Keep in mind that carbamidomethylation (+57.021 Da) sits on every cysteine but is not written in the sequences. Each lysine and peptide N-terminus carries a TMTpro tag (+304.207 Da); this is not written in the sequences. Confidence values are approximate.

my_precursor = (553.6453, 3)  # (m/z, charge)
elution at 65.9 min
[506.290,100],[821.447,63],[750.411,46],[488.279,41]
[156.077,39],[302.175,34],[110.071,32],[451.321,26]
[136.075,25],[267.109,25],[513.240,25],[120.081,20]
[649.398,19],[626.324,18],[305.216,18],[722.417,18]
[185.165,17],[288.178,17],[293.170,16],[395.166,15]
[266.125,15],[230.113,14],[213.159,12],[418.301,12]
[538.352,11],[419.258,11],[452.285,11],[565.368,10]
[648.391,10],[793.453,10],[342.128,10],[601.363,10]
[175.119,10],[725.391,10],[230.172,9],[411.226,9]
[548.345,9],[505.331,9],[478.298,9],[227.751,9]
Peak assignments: 506.290: b3 | 821.447: b6 | 750.411: b5 | 488.279: b3-H2O | 156.077: y1 | 110.071: imm(H) | 267.109: y2-NH3 | 513.240: y4 | 120.081: imm(F) | 626.324: y5 | 305.216: tag ion | 722.417: a5 | 185.165: internal IV-CO | 395.166: y3-NH3 | 266.125: y2-H2O | 230.113: internal TQ | 213.159: internal IV | 419.258: b2 | 793.453: a6 | 725.391: y6 | 411.226: y7-NH3^2+ | 478.298: a3
Leading candidate: GGSPFAIVITQQH (prob. 99%)
PTMs: only the fixed ones; Monoisotopic mass: 1657.9112 Da; Intensity explained: 69%; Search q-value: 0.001; Protein match: Nuclear receptor coactivator 5 (NCOA5, Q9HCD5); Protein's organism: Homo sapiens; Measured neutral mass: 1657.914 Da; Peptide ends: one end was not made by the enzyme; Order not fixed by the main ion series: G1-G2, P4-F5, T10-Q12

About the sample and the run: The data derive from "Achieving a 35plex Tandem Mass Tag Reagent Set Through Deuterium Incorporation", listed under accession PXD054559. Sample organism: Homo sapiens. Digestion: trypsin. Method used for fragmentation: HCD.